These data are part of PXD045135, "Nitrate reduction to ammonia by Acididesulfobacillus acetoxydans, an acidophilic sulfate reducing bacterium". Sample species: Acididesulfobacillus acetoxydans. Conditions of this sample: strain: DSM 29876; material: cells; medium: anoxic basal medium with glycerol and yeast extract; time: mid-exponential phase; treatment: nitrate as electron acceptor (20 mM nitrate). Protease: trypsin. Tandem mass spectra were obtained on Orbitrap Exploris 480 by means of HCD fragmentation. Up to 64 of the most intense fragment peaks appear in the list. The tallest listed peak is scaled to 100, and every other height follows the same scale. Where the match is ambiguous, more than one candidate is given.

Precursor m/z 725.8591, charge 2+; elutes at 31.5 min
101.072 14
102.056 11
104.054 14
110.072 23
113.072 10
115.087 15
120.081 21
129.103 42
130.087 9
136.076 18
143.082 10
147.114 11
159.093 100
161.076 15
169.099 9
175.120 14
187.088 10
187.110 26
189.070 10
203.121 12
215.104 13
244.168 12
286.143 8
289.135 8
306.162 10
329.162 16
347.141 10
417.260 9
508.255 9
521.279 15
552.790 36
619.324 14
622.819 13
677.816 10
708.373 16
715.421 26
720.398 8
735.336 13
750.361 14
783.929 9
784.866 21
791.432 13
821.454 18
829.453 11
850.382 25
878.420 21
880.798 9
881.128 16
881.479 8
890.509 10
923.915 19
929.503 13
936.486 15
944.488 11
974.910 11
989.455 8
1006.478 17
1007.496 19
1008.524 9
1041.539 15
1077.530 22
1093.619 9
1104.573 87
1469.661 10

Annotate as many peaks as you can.
y1	175.12
y4	508.26
y6	708.37
y7	821.45
y8	936.49
y10	1104.57
y10^2	552.79
b2	189.07
b4	347.14
y12-H2O^2	622.82
a2	161.08
immonium E	102.06
immonium M	104.05
immonium F	120.08

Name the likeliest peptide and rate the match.
1. GMGTPADLSLFGER 0.99
Looks chimeric with: AAWFMVDNYAQQMSDRNK, charge 3, m/z 725.67; its peaks: b2 143.08, y1 147.11, b3 329.16, y3 417.26, y6 750.36, y7 878.42, y8 1006.48, y12 1469.66